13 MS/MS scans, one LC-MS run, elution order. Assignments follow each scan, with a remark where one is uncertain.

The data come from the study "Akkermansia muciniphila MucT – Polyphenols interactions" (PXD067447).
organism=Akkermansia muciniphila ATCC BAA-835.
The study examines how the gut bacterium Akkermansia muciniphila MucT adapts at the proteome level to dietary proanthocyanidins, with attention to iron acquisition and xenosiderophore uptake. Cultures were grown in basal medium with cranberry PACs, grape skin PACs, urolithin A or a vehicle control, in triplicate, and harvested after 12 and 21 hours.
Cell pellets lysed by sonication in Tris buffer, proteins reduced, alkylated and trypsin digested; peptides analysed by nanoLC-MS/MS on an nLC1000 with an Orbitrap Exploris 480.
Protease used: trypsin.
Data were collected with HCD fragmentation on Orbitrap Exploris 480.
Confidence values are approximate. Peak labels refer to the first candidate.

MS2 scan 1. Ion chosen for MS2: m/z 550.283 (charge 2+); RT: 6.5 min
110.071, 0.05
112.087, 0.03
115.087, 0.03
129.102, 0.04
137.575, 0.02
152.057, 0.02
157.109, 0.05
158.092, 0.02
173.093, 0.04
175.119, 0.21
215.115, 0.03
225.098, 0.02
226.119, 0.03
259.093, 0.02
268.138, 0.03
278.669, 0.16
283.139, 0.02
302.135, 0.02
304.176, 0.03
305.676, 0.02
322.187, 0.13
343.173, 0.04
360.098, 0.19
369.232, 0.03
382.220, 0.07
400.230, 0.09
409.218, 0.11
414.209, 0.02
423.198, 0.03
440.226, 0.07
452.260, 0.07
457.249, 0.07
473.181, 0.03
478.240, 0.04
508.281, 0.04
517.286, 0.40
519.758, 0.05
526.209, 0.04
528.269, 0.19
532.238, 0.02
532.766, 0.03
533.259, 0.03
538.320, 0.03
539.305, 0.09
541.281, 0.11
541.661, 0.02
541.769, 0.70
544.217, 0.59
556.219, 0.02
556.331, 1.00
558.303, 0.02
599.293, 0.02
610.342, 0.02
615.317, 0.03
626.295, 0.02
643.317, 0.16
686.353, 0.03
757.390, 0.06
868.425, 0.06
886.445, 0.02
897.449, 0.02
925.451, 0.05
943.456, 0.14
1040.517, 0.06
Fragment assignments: imm. R-NH3 (112.09) | y1-H2O (157.11) | y1-NH3 (158.09) | y1 (175.12) | y2-NH3 (215.12) | int(PQG) (283.14) | b3 (343.17) | b4 (414.21) | y4-NH3 (440.23) | y4 (457.25) | precursor-H2O++ (541.28) | precursor-NH3++ (541.77) | y5 (558.30) | a6 (615.32) | b6-NH3 (626.30) | b6 (643.32) | y6 (686.35) | y7 (757.39) | b8 (868.43) | y8 (886.45) | a9 (897.45) | b9 (925.45) | y9 (943.46)
Putative peptide: RGEAQTPQGR
Assignment confidence: almost certain
Other contenders: nothing close

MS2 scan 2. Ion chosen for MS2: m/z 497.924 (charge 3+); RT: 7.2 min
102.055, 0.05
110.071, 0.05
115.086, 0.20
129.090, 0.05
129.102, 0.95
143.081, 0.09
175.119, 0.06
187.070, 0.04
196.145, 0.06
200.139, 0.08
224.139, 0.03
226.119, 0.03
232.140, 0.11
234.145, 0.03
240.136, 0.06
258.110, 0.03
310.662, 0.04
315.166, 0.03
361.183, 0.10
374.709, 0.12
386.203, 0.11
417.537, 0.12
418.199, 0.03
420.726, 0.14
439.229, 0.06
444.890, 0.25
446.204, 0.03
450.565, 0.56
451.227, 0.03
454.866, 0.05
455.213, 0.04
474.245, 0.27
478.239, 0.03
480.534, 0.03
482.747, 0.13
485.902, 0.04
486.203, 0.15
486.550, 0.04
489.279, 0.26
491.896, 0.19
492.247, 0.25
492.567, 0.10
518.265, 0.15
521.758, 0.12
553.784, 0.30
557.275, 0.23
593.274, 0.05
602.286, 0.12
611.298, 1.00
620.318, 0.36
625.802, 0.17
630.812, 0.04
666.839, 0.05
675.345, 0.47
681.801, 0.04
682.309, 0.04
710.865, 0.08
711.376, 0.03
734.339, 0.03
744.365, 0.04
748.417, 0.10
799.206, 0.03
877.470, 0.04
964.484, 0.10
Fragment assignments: imm. E (102.06) | a2 (115.09) | b2 (143.08) | y1 (175.12) | int(DA) (187.07) | int(AK) (200.14) | y2 (232.14) | int(DAA) (258.11) | y5++ (310.66) | int(AKD) (315.17) | y3 (361.18) | y6++ (374.71) | b4 (386.20) | y7++ (439.23) | int(MKEG) (446.20) | y12+++ (450.57) | y13+++ (474.25) | y8++ (482.75) | y4 (489.28) | precursor-NH3+++ (492.25) | y9++ (518.27) | y10++ (553.78) | y11-H2O++ (602.29) | y11++ (611.30) | y5 (620.32) | b12++ (630.81) | y12-NH3++ (666.84) | y12++ (675.35) | y13++ (710.87) | y6 (748.42) | y8 (964.48)
Putative peptide: AAKDAASEKMKEGR
Assignment confidence: almost certain
Other contenders: nothing close

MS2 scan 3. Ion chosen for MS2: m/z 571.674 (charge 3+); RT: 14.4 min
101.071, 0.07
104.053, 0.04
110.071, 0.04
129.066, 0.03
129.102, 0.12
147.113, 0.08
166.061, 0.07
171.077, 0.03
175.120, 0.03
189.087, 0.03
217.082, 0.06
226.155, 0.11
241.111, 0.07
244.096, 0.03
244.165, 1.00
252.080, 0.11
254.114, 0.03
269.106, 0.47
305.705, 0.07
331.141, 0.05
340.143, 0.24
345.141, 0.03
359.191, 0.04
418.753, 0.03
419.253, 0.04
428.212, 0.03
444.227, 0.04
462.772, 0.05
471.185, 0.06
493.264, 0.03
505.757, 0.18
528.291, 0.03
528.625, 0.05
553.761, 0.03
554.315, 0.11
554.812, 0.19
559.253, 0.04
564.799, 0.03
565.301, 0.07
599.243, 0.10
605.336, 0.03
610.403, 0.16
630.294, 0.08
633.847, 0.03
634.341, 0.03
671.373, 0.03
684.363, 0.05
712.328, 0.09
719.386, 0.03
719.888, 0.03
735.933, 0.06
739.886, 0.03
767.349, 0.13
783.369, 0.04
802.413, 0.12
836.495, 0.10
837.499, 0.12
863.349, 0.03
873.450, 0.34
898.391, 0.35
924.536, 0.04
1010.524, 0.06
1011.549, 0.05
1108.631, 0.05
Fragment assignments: imm. H (110.07) | y1 (175.12) | y13++ (735.93)
Putative peptide: NKPFLLVVGHKAPHR
Assignment confidence: about even
Other contenders: nothing close

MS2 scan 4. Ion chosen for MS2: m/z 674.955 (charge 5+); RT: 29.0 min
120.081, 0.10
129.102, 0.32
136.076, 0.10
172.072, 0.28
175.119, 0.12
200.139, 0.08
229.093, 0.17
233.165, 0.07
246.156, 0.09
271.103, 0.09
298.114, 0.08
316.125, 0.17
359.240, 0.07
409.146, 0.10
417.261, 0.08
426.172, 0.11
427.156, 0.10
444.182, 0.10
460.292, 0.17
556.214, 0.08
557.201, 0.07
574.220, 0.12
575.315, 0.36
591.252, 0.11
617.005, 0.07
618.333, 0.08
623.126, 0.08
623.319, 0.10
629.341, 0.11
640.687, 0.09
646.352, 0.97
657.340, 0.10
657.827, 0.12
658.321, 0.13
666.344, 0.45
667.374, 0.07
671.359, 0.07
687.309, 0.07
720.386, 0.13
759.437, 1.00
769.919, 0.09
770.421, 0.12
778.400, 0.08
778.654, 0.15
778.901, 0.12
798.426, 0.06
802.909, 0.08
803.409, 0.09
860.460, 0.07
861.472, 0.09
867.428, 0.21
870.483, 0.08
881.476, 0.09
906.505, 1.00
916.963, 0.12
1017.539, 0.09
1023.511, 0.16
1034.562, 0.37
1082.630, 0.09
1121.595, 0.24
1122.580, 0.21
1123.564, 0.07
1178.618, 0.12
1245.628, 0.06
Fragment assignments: imm. F (120.08) | y1-H2O (129.10) | imm. Y (136.08) | b3 (417.26) | b5 (629.34) | b13++ (720.39) | b14++ (769.92) | b14++ isotope (770.42) | y14++ (802.91) | y14++ isotope (803.41) | y15++ (867.43) | b7 (870.48) | y16++ (916.96)
Putative peptide: RFLPDLQGKPSEAVVEELARTDEGYKHASK
Assignment confidence: about even
Other contenders: nothing close

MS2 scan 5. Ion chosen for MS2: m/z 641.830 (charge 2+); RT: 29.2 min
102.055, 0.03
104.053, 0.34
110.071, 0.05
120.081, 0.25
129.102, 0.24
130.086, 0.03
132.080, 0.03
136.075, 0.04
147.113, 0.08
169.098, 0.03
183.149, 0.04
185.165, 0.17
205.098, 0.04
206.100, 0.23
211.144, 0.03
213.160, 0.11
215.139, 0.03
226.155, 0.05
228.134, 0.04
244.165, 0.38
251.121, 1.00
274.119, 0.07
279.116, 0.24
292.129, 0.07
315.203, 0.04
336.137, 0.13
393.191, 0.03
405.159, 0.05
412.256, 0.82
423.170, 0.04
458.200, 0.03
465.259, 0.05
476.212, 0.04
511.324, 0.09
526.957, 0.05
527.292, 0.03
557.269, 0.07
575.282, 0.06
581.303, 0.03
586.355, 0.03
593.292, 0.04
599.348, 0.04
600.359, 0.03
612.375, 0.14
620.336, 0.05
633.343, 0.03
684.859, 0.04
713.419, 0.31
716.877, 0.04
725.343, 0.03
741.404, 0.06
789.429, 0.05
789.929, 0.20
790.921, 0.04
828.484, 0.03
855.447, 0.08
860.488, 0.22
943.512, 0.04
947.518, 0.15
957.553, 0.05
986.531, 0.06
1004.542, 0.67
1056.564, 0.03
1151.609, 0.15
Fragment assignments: imm. M (104.05) | imm. F (120.08) | y1-H2O (129.10) | y1-NH3 (130.09) | y1 (147.11) | int(PA) (169.10) | int(FG) (205.10) | y2-H2O (226.16) | y2 (244.17) | a2 (251.12) | int(FGS-H2O) (274.12) | b2 (279.12) | int(FGS) (292.13) | y3 (315.20) | b3 (336.14) | b4-H2O (405.16) | y4 (412.26) | b4 (423.17) | y9-H2O++ (465.26) | y5 (511.32) | y6 (612.38) | y7 (713.42) | y8 (860.49) | y9 (947.52) | y10-H2O (986.53) | y10 (1004.54) | y11 (1151.61)
Putative peptide: MFGSFTTVPAPK
Assignment confidence: almost certain
Other contenders: nothing close

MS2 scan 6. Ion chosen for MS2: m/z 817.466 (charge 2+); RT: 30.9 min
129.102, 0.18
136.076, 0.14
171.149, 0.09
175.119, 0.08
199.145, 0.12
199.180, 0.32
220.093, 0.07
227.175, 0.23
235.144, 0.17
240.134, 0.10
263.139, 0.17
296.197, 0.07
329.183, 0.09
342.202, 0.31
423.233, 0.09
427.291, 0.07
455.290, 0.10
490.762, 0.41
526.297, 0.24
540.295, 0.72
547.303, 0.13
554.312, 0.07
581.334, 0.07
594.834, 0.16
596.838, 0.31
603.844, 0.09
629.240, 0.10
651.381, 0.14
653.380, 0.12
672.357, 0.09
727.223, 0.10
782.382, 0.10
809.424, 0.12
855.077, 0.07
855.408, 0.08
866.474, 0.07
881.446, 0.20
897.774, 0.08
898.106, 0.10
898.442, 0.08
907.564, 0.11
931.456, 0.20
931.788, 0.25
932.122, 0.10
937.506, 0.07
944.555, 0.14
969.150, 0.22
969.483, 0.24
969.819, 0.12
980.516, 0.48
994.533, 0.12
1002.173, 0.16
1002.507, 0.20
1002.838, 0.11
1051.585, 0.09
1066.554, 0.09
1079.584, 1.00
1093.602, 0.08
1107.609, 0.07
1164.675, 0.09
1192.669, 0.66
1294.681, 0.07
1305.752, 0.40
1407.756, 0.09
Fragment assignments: a2 (199.18) | y2 (220.09) | b2 (227.18) | b3 (342.20) | a4 (427.29) | b4 (455.29) | b10++ (594.83) | b11++ (651.38) | y6 (672.36) | y7 (809.42) | y8 (937.51) | b8-H2O (944.56) | y9 (1066.55) | y12 (1407.76)
Putative peptide: LLDLIEKHPELINS
Assignment confidence: almost certain
Other contenders: nothing close

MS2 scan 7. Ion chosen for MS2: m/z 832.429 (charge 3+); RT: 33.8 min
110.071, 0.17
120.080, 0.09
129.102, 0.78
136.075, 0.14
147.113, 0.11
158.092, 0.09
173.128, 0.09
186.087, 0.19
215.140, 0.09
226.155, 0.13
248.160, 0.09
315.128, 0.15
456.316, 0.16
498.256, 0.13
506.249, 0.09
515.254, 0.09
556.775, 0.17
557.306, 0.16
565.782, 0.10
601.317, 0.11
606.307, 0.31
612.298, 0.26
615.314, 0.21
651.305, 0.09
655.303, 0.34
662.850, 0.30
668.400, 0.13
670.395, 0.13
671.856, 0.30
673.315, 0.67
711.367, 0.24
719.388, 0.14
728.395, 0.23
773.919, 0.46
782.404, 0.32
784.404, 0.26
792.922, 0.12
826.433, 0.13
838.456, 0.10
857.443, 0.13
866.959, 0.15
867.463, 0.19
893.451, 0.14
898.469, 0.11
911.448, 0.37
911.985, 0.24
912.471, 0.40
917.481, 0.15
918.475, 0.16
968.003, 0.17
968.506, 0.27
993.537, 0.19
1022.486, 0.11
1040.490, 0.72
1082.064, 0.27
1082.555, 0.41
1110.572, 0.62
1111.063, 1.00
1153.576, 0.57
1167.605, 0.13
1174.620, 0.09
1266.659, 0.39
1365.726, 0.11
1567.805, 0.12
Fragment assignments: y1-H2O (129.10) | imm. Y (136.08) | y1 (147.11) | int(PK) (226.16) | y2 (248.16) | y4 (498.26) | b9-H2O++ (506.25) | b9++ (515.25) | b10-H2O++ (556.78) | b10++ (565.78) | b11-H2O++ (606.31) | y5 (612.30) | b11++ (615.31) | b6-H2O (655.30) | b12-H2O++ (662.85) | int(PKMTVL) (670.40) | b12++ (671.86) | b6 (673.32) | y6 (711.37) | b13-H2O++ (719.39) | b13++ (728.40) | y7 (782.40) | b14-NH3++ (784.40) | b14++ (792.92) | b15++ (857.44) | b8 (898.47) | y8 (911.45) | y16++ (911.99) | y9-H2O (1022.49) | y9 (1040.49) | y19-NH3++ (1082.56) | y10 (1153.58) | y21-H2O++ (1174.62) | y11 (1266.66) | y12 (1365.73) | b14-NH3 (1567.81)
Putative peptide: EGKKDDPKMTVLLEEAVNSYTK
Assignment confidence: almost certain
Other contenders: nothing close

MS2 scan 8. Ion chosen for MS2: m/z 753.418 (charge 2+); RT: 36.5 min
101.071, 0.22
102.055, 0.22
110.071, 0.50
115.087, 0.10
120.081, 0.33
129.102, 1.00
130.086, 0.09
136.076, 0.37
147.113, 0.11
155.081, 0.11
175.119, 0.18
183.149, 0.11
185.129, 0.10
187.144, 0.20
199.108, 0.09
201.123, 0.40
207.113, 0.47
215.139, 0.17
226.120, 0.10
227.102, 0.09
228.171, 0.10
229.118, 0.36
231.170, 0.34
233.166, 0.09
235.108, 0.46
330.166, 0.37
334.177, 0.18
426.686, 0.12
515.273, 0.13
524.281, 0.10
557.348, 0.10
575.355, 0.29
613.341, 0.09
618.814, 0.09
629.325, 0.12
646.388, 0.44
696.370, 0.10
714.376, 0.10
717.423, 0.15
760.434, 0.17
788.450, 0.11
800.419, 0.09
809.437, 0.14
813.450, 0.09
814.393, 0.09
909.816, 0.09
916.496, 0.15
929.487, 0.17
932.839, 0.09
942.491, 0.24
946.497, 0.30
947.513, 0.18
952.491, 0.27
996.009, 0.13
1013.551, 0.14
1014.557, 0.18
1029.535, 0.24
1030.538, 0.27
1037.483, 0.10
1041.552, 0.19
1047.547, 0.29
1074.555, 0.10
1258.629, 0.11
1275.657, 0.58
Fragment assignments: imm. E (102.06) | imm. Y (136.08) | a2 (207.11) | y2 (231.17) | b2 (235.11) | int(TLD) (330.17) | b3 (334.18) | b10-H2O++ (515.27) | b10++ (524.28) | b5-H2O (557.35) | b5 (575.36) | b12-H2O++ (629.33) | b6 (646.39) | b7 (760.43) | b9 (946.50) | b10-H2O (1029.54) | b10-H2O isotope (1030.54) | b10 (1047.55) | b12-NH3 (1258.63) | b12 (1275.66)
Putative peptide: AYVKLANGETLDLV
Assignment confidence: almost certain
Other contenders: nothing close

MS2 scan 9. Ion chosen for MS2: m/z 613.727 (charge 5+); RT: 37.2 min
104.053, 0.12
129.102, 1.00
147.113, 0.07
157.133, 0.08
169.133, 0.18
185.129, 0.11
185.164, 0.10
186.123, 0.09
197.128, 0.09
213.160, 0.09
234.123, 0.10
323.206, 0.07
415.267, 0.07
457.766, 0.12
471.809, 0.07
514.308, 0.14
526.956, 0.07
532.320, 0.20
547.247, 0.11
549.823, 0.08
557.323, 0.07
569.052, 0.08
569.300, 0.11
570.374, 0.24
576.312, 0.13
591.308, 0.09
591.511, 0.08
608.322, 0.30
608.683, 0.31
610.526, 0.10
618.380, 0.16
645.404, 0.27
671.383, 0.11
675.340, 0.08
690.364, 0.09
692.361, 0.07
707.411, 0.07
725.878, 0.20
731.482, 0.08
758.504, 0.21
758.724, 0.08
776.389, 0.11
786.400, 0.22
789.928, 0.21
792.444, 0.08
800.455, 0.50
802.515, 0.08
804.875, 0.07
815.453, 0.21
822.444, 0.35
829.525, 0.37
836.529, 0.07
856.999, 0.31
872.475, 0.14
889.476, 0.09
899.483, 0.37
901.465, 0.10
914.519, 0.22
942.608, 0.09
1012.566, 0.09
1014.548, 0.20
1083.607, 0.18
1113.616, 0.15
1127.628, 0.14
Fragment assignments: imm. M (104.05) | y1-H2O (129.10) | y1 (147.11) | b7 (792.44) | y15++ (815.45) | b8-NH3 (872.48) | y17-NH3++ (899.48)
Putative peptide: IGKMYAKPETMNAGDLEKALADLDKTIK
Assignment confidence: about even
Other contenders: nothing close
Probable co-eluting peptide: KLSVEDNLLAILQTRK (3+, m/z 614.37): y4 (532.32) | y5 (645.40) | b7 (786.40) | y7 (829.53) | y8 (942.61) | b9 (1012.57) | b10 (1083.61)

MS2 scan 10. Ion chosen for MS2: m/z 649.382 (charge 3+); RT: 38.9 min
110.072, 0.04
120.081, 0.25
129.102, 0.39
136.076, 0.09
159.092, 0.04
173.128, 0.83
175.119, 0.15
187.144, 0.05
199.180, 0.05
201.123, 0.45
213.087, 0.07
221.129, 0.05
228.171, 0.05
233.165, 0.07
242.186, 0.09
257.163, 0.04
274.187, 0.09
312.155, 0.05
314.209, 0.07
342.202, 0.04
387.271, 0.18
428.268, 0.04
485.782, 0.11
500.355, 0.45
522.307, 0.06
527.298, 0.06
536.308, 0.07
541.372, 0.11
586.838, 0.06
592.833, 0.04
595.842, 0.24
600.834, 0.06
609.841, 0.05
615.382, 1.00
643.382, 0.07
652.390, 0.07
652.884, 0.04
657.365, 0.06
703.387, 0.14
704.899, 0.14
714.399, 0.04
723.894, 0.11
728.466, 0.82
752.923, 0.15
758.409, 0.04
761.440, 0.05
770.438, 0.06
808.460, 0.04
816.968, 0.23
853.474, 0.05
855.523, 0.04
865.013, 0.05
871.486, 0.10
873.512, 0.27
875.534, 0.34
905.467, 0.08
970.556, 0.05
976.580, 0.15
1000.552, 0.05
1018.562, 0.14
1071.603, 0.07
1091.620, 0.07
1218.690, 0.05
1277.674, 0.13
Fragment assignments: imm. F (120.08) | a2 (173.13) | y1 (175.12) | b2 (201.12) | int(KV) (228.17) | int(LK) (242.19) | y2-NH3 (257.16) | y2 (274.19) | b3 (314.21) | int(LDL) (342.20) | y3 (387.27) | b8++ (428.27) | b9++ (485.78) | y4 (500.36) | b10-H2O++ (527.30) | b10++ (536.31) | b5 (541.37) | b11-H2O++ (600.83) | b11++ (609.84) | y5 (615.38) | precursor-H2O+++ (643.38) | y12++ (703.39) | b13++ (723.89) | y6 (728.47) | y13++ (752.92) | y14-NH3++ (808.46) | y14++ (816.97) | b8 (855.52) | y15++ (873.51) | y7 (875.53) | b9 (970.56) | y8 (976.58) | b10 (1071.60) | y11 (1277.67)
Putative peptide: SLLKVKGEDTFLDLIVR
Assignment confidence: almost certain
Other contenders: nothing close

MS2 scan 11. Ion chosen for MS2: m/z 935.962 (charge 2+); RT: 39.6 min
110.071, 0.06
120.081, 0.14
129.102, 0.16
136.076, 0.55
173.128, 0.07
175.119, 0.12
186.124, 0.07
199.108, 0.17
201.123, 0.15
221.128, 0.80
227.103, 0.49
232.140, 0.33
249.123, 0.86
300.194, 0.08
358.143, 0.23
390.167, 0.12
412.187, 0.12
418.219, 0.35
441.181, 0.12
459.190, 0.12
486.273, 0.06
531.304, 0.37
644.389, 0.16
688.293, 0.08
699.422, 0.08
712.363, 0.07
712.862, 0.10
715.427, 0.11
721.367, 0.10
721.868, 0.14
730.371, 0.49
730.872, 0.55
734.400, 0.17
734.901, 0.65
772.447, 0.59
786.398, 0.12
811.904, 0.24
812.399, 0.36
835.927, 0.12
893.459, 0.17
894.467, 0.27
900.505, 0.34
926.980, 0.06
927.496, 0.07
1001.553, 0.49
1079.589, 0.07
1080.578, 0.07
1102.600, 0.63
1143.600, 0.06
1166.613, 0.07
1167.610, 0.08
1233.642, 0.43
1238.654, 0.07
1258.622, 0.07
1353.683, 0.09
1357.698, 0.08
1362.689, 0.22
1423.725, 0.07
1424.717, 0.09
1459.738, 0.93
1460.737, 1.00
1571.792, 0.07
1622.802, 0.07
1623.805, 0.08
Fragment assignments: imm. F (120.08) | imm. Y (136.08) | y1 (175.12) | int(PE-CO) (199.11) | a2 (221.13) | int(PE) (227.10) | y2 (232.14) | b2 (249.12) | int(PEM) (358.14) | int(YPE) (390.17) | b3 (412.19) | y3 (418.22) | int(PEMT) (459.19) | y4 (531.30) | y5 (644.39) | int(PEMTTQ) (688.29) | y6 (715.43) | y13-H2O++ (721.37) | y13-H2O++ isotope (721.87) | y13++ (730.37) | y13++ isotope (730.87) | y7 (772.45) | y14++ (811.90) | y14++ isotope (812.40) | y8 (900.51) | y9 (1001.55) | y10 (1102.60) | y11 (1233.64) | y12 (1362.69) | y13 (1459.74) | y13 isotope (1460.74) | y14 (1622.80) | y14 isotope (1623.81)
Putative peptide: TFYPEMTTQGAILWGR
Assignment confidence: almost certain
Other contenders: nothing close

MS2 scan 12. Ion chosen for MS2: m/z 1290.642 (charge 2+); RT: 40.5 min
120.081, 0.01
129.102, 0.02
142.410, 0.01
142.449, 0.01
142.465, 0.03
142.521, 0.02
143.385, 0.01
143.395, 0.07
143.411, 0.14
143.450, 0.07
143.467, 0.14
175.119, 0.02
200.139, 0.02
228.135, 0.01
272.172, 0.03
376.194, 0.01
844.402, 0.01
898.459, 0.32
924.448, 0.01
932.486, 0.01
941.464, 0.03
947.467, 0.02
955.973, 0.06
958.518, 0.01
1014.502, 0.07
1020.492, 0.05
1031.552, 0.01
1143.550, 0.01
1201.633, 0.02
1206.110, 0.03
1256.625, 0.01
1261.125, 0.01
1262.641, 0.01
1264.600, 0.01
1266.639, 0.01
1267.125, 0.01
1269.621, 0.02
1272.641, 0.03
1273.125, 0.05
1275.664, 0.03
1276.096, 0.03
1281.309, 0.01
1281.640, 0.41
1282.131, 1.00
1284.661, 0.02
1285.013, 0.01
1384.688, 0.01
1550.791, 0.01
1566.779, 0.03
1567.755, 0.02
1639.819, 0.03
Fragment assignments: imm. F (120.08) | y1 (175.12) | a2 (200.14) | b2 (228.14) | y4 (376.19) | y8 (844.40) | y18++ (898.46) | b8-NH3 (924.45) | b8 (941.46) | b19-NH3++ (947.47) | b19++ (955.97) | y10 (1014.50) | y20++ (1020.49) | y11 (1143.55) | y12 (1256.63) | precursor-H2O++ (1281.64) | precursor-NH3++ (1282.13) | y14 (1384.69) | b15 (1566.78) | y17 (1639.82)
Putative peptide: QVIAEEDRPSAGALEGLSSFFGSGR
Assignment confidence: almost certain
Other contenders: nothing close

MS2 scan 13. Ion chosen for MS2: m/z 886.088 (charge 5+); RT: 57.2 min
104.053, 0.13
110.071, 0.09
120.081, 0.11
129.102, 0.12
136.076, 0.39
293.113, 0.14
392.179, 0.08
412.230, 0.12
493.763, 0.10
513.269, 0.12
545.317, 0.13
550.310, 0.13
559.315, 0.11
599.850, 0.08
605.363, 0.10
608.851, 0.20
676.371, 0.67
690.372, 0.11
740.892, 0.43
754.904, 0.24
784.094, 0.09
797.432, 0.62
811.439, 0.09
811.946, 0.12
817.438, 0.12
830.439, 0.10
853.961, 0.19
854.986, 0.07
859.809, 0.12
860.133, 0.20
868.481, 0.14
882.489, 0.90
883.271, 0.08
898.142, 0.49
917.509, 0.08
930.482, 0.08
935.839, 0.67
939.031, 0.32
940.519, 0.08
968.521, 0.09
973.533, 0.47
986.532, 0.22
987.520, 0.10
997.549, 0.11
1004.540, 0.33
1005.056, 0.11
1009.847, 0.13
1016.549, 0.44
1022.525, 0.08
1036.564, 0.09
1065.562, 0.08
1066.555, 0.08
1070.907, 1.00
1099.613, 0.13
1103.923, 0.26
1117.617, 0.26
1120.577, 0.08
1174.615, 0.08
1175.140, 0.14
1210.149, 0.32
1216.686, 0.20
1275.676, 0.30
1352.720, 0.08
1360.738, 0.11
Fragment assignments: imm. M (104.05) | imm. H (110.07) | y1-H2O (129.10) | imm. Y (136.08) | int(YE) (293.11) | int(VYE) (392.18) | y4 (412.23) | b9-H2O++ (493.76) | b5 (513.27) | b10-H2O++ (550.31) | b10++ (559.32) | b11-H2O++ (599.85) | b11++ (608.85) | y12++ (676.37) | b12++ (690.37) | y13++ (740.89) | b13++ (754.90) | y21+++ (784.09) | y14++ (797.43) | b14++ (811.44) | b14++ isotope (811.95) | y15++ (853.96) | y23+++ (859.81) | y8 (868.48) | y16++ (882.49) | y24+++ (898.14) | b8 (917.51) | y25+++ (935.84) | y17++ (939.03) | y26+++ (973.53) | b9-H2O (986.53) | b9-NH3 (987.52) | b9 (1004.54) | y27+++ (1016.55) | y28+++ (1070.91) | b10-H2O (1099.61) | y29+++ (1103.92) | b10 (1117.62) | b20++ (1174.62) | b21++ (1210.15) | b11 (1216.69) | b22++ (1275.68) | b24++ (1360.74)
Putative peptide: EGVQVKLYSIVYELIDQVRDAMLGLLEPETRETIIGHAK
Assignment confidence: highly likely
Other contenders: nothing close